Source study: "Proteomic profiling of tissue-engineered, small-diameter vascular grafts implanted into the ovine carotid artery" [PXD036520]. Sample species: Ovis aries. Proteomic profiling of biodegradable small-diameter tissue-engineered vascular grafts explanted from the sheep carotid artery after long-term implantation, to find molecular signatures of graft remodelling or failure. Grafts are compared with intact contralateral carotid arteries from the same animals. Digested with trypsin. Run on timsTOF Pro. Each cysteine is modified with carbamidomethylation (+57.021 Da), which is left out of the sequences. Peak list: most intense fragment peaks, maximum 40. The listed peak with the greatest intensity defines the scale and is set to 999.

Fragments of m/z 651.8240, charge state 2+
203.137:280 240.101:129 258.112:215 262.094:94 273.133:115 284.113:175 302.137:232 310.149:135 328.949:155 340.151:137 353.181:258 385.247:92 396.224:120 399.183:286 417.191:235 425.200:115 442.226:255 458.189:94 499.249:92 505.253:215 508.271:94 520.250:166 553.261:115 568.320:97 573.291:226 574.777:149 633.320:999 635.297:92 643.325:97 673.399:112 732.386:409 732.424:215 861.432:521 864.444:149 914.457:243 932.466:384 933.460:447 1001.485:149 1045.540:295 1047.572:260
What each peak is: y_4 505.253, y_5 633.320, y_6 732.386, y_7 861.432, y_8 932.466, y_9 1045.540, b_2 258.112, b_4 442.226, y_3-NH3 417.191, y_8-H2O 914.457, b_2-H2O 240.101, b_3-H2O 353.181, b_4-NH3 425.200, b_5-H2O 553.261, precursor-NH3++ 643.325
Peptide candidates: {"EQLAEVQAQMR": 0.99}
Mods: none | Theoretical neutral mass: 1301.6398 Da | Precursor mass error: -4.9 ppm | Share of listed intensity explained: 52% | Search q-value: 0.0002 | Measured neutral mass: 1301.633 Da | Residues the ladder does not order: E1-Q2, A8-R11